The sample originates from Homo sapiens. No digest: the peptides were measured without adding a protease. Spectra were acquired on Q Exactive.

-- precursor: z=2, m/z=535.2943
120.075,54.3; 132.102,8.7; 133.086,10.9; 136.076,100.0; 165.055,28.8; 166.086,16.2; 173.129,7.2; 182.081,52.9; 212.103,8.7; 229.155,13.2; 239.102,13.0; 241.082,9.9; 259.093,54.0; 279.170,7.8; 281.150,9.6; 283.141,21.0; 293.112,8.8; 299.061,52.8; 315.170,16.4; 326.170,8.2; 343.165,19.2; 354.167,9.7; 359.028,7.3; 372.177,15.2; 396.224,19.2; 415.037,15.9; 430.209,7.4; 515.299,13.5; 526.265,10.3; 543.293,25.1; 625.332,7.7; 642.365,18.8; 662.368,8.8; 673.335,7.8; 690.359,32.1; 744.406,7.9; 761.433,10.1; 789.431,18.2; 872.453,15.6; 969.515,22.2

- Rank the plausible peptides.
  - FPNALFVVY, 99%

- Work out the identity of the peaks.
  * 136.08 = immonium Y
* 182.08 = y1
* 690.36 = b6
* 543.29 = b5
* 283.14 = int(PNA)
* 396.22 = int(PNAL)
* 642.37 = int(PNALFV)
* 789.43 = b7
* 515.30 = a5
* 526.27 = b5-17
* 761.43 = a7
* 281.15 = y2
* 662.37 = a6
* 673.34 = b6-17
* 430.21 = b4

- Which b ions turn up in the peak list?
  b4, b5, b6 and b7.

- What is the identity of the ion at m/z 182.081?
  mz=182.081; ion=y1; description=the last residue (Y), charge 1+